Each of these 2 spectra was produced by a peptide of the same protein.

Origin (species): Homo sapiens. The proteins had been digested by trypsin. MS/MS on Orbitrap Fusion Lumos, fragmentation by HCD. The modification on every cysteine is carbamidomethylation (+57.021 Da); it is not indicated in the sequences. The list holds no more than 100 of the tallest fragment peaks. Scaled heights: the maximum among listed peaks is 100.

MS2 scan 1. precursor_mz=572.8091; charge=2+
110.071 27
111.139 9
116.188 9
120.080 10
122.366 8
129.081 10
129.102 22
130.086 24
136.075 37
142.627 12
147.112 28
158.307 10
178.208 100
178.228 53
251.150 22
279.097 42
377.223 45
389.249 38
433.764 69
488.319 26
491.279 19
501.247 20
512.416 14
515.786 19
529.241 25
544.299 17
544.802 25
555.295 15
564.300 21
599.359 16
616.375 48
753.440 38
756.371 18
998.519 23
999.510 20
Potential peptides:
* YDLHQVK[GG]K, 99%
Ions assigned: 110.071 (imm. H) | 129.102 (y(1)-H2O) | 130.086 (y(1)-NH3) | 136.075 (imm. Y) | 147.112 (y(1)) | 251.150 (int(LH)) | 279.097 (b(2)) | 377.223 (y(5)(2+)) | 389.249 (y(2)) | 433.764 (y(6)(2+)) | 488.319 (y(3)) | 491.279 (y(7)(2+)) | 501.247 (a(4)) | 529.241 (b(4)) | 564.300 (parent-NH3(2+)) | 599.359 (y(4)-NH3) | 616.375 (y(4)) | 753.440 (y(5)) | 756.371 (b(6)) | 998.519 (b(7))

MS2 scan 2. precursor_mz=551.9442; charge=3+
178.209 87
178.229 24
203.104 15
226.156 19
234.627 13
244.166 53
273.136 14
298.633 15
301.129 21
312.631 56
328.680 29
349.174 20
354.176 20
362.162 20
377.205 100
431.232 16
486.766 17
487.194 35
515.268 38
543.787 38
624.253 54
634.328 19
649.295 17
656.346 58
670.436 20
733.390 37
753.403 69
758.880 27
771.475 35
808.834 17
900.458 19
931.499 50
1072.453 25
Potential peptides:
* HYGEHVCTAK[GG]LPK, 99%
Ions assigned: 226.156 (y(2)-H2O) | 244.166 (y(2)) | 273.136 (a(2)) | 301.129 (b(2)) | 312.631 (b(5)(2+)) | 362.162 (b(6)(2+)) | 487.194 (b(4)) | 624.253 (b(5)) | 649.295 (b(10)(2+)) | 670.436 (y(5)) | 758.880 (y(12)(2+)) | 771.475 (y(6)) | 931.499 (y(7))

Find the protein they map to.
Myb-binding protein 1A (MYBBP1A, Q9BQG0).

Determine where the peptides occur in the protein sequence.
YDLHQVKK (119-126), HYGEHVCTAKLPK (332-344).

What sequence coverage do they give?
2% (21 of 1328 residues).